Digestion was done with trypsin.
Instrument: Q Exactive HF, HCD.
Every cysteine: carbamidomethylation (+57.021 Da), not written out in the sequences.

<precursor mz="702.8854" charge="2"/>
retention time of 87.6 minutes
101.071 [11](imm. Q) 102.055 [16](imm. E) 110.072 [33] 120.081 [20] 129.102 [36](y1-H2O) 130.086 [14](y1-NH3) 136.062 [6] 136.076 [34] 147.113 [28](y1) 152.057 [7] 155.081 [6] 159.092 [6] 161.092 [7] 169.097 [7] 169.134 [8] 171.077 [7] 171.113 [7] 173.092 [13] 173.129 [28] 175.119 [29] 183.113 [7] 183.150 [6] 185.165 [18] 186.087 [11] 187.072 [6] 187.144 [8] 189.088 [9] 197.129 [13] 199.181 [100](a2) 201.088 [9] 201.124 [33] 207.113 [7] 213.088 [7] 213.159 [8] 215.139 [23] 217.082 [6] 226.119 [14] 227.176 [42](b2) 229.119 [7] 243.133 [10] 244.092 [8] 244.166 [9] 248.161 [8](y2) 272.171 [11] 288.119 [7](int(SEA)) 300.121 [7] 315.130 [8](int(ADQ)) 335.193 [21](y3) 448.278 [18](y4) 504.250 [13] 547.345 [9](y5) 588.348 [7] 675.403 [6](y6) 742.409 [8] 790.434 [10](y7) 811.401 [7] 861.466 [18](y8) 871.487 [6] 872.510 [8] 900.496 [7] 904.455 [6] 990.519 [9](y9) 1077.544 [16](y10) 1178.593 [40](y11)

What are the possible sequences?
IITSEADQVLSTK
Est. probability: 99%